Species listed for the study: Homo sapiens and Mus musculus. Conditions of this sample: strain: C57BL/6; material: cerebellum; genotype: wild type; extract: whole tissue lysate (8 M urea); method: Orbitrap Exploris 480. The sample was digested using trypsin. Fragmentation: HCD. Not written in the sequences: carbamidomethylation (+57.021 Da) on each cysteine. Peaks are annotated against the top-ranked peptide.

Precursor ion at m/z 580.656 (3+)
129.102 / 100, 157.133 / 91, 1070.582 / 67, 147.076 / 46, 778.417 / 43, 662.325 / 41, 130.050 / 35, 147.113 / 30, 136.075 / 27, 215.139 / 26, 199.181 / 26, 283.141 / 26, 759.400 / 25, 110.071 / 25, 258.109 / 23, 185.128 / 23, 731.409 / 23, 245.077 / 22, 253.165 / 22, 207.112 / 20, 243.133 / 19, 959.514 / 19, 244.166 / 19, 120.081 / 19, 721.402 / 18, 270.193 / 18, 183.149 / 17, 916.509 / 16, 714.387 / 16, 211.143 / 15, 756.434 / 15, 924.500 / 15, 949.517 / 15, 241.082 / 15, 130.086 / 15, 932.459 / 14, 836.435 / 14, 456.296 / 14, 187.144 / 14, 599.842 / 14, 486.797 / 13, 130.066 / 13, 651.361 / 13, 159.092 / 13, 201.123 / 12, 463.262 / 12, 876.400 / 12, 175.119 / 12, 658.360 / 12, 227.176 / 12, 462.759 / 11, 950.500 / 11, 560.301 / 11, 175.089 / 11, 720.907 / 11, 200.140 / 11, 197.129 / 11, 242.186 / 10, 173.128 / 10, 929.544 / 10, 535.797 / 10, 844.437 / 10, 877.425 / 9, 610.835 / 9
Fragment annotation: 129.102 (y1-H2O) | 130.086 (y1-NH3) | 147.113 (y1) | 157.133 (a2) | 185.128 (b2) | 535.797 (y9²⁺) | 599.842 (y10²⁺) | 720.907 (y12²⁺) | 721.402 (y12²⁺ iso1) | 731.409 (y6) | 778.417 (y13²⁺) | 1070.582 (y9)
Likeliest peptide: ALDEIKPLEDLNNKK
How sure: 90%
PTMs: none
Cleavages seen: 6 of 14
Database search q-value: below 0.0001
Stretches of unproven order: A1-L2, E4-I5, P7-E9, D10-K14